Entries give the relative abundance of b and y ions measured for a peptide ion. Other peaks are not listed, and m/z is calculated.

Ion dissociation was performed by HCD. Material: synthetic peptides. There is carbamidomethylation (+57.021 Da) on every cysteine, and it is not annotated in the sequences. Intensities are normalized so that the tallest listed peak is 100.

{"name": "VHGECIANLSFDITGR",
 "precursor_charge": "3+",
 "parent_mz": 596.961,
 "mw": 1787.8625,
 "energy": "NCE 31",
 "ms2": [[175.1190, 71, "y1"], [212.1030, 4, "b4^2"], [232.1404, 10, "y2"], [237.1346, 19, "b2"], [333.1881, 25, "y3"], [348.6603, 5, "b6^2"], [354.6874, 3, "y6^2"], [384.1789, 14, "b7^2"], [423.1987, 10, "b4"], [446.2722, 12, "y4"], [454.7455, 1, "y8^2"], [541.2584, 5, "b10^2"], [561.2991, 100, "y5"], [583.2293, 34, "b5"], [696.3134, 25, "b6"], [708.3675, 42, "y6"], [728.8481, 4, "b13^2"], [767.3505, 15, "b7"], [795.3995, 55, "y7"], [845.4043, 9, "y15^2"], [881.3934, 19, "b8"], [908.4836, 6, "y8"], [1022.5266, 7, "y9"], [1081.5095, 1, "b10"], [1093.5636, 2, "y10"], [1343.6049, 1, "b12"]]}

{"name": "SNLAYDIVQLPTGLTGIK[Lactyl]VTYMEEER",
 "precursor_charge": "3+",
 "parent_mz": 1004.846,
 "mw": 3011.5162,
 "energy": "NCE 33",
 "ms2": [[175.1190, 36, "y1"], [202.0822, 61, "b2"], [304.1616, 26, "y2"], [315.1663, 55, "b3"], [386.2034, 27, "b4"], [433.2041, 21, "y3"], [549.2667, 8, "b5"], [562.2467, 14, "y4"], [628.7950, 2, "y9^2"], [664.2937, 14, "b6"], [693.2872, 31, "y5"], [777.3777, 14, "b7"], [856.3505, 38, "y6"], [876.4462, 8, "b8"], [948.4746, 4, "y16^2"], [957.3982, 100, "y7"], [1004.5048, 9, "b9"], [1005.0166, 2, "y17^2"], [1056.4667, 87, "y8"], [1117.5887, 9, "b10"], [1118.5801, 6, "y19^2"], [1256.5828, 74, "y9"], [1369.6667, 13, "y10"], [1426.6882, 43, "y11"], [1485.7948, 2, "b14"], [1527.7360, 32, "y12"], [1640.8199, 4, "y13"], [1697.8414, 7, "y14"], [1798.8892, 4, "y15"], [1895.9419, 12, "y16"]]}

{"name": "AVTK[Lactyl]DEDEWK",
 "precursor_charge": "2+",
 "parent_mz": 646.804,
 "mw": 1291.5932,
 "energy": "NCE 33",
 "ms2": [[147.1128, 22, "y1"], [171.1128, 46, "b2"], [272.1605, 8, "b3"], [333.1921, 41, "y2"], [462.2347, 12, "y3"], [511.2273, 13, "y7^2"], [561.7511, 26, "y8^2"], [577.2617, 14, "y4"], [587.3035, 1, "b5"], [611.2853, 1, "y9^2"], [706.3043, 24, "y5"], [821.3312, 98, "y6"], [831.3730, 1, "b7"], [960.4156, 1, "b8"], [1021.4473, 46, "y7"], [1122.4950, 100, "y8"], [1221.5634, 1, "y9"]]}

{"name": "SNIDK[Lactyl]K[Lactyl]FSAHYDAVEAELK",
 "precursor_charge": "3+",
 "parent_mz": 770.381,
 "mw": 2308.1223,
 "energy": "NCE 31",
 "ms2": [[147.1128, 28, "y1"], [202.0822, 100, "b2"], [260.1969, 26, "y2"], [315.1663, 6, "b3"], [430.1932, 7, "b4"], [460.2766, 22, "y4"], [568.2852, 3, "b9^2"], [587.7906, 5, "y10^2"], [589.3192, 15, "y5"], [623.3091, 6, "y11^2"], [666.8251, 3, "y12^2"], [688.3876, 7, "y6"], [740.3594, 24, "y13^2"], [759.4247, 12, "y7"], [775.8597, 1, "b12^2"], [811.3783, 11, "b13^2"], [830.4254, 1, "b6"], [840.4174, 15, "y14^2"], [860.9125, 2, "b14^2"], [874.4517, 5, "y8"], [940.4755, 20, "y15^2"], [977.4938, 1, "b7"], [997.9889, 24, "y16^2"], [1025.4736, 1, "b17^2"], [1037.5150, 8, "y9"], [1054.5310, 9, "y17^2"], [1111.5524, 10, "y18^2"], [1174.5739, 1, "y10"], [1245.6110, 1, "y11"], [1332.6431, 2, "y12"], [1479.7114, 5, "y13"], [1849.8602, 2, "b15"]]}

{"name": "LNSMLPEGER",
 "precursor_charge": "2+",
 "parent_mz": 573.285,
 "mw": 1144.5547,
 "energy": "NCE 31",
 "ms2": [[175.1190, 34, "y1"], [228.1343, 33, "b2"], [294.1428, 4, "y5^2"], [304.1616, 3, "y2"], [315.1663, 23, "b3"], [361.1830, 14, "y3"], [446.2068, 13, "b4"], [490.2256, 5, "y4"], [516.7426, 4, "y9^2"], [559.2908, 6, "b5"], [587.2784, 100, "y5"], [700.3624, 36, "y6"], [831.4029, 20, "y7"], [918.4349, 50, "y8"], [971.4503, 1, "b9"], [1032.4779, 12, "y9"]]}

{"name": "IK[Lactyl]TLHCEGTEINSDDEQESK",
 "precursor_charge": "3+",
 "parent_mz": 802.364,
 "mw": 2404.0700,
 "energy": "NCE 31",
 "ms2": [[147.1128, 10, "y1"], [182.0974, 2, "y3^2"], [234.1448, 31, "y2"], [314.2074, 54, "b2"], [333.2027, 7, "b5^2"], [363.1874, 15, "y3"], [415.2551, 13, "b3"], [477.7393, 1, "b7^2"], [491.2460, 8, "y4"], [506.2500, 20, "b8^2"], [620.2886, 8, "y5"], [665.3981, 19, "b5"], [726.3102, 3, "y13^2"], [735.3156, 14, "y6"], [850.3425, 27, "y7"], [937.3745, 56, "y8"], [995.9184, 2, "y17^2"], [1011.4928, 12, "b8"], [1051.4175, 100, "y9"], [1164.5015, 11, "y10"], [1293.5441, 2, "y11"], [1451.6133, 6, "y13"]]}

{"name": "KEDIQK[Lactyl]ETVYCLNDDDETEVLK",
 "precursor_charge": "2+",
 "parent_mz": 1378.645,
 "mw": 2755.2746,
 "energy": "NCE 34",
 "ms2": [[147.1128, 100, "y1"], [260.1969, 84, "y2"], [373.1718, 70, "b3"], [614.3144, 51, "b5"], [814.4305, 59, "b6"], [943.4731, 62, "b7"], [1044.5208, 77, "b8"], [1143.5892, 80, "b9"]]}

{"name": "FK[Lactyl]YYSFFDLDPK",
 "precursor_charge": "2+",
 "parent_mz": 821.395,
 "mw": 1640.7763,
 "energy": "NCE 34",
 "ms2": [[147.1128, 12, "y1"], [244.1656, 100, "y2"], [348.1918, 75, "b2"], [359.1925, 9, "y3"], [472.2766, 10, "y4"], [511.2551, 28, "b3"], [587.3035, 10, "y5"], [734.3719, 7, "y6"], [881.4404, 8, "y7"], [968.4724, 16, "y8"], [1131.5356, 21, "y9"], [1294.5990, 30, "y10"]]}

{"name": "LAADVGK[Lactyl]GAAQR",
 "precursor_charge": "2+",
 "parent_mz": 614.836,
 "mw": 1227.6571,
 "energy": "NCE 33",
 "ms2": [[175.1190, 12, "y1"], [185.1284, 35, "b2"], [256.1656, 7, "b3"], [303.1775, 3, "y2"], [351.6983, 1, "y6^2"], [371.1925, 18, "b4"], [374.2146, 8, "y3"], [380.2090, 2, "y7^2"], [429.7432, 3, "y8^2"], [445.2518, 5, "y4"], [470.2609, 4, "b5"], [487.2567, 1, "y9^2"], [502.2732, 44, "y5"], [522.7753, 1, "y10^2"], [527.2824, 1, "b6"], [558.2938, 3, "y11^2"], [702.3893, 17, "y6"], [759.4108, 100, "y7"], [858.4792, 30, "y8"], [973.5061, 31, "y9"], [1044.5432, 42, "y10"], [1115.5803, 14, "y11"]]}

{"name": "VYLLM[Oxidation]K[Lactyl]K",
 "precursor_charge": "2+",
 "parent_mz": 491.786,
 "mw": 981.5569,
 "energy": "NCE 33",
 "ms2": [[147.1128, 20, "y1"], [263.1390, 68, "b2"], [304.1778, 2, "y4^2"], [347.2289, 54, "y2"], [360.7198, 6, "y5^2"], [376.2231, 8, "b3"], [494.2643, 54, "y3"], [607.3484, 73, "y4"], [720.4324, 100, "y5"], [883.4957, 33, "y6"]]}

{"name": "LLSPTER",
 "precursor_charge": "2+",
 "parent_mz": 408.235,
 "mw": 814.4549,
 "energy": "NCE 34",
 "ms2": [[175.1190, 24, "y1"], [227.1754, 16, "b2"], [251.6346, 14, "y4^2"], [295.1506, 1, "y5^2"], [304.1616, 3, "y2"], [314.2074, 2, "b3"], [405.2092, 12, "y3"], [502.2620, 36, "y4"], [589.2940, 100, "y5"], [702.3781, 20, "y6"]]}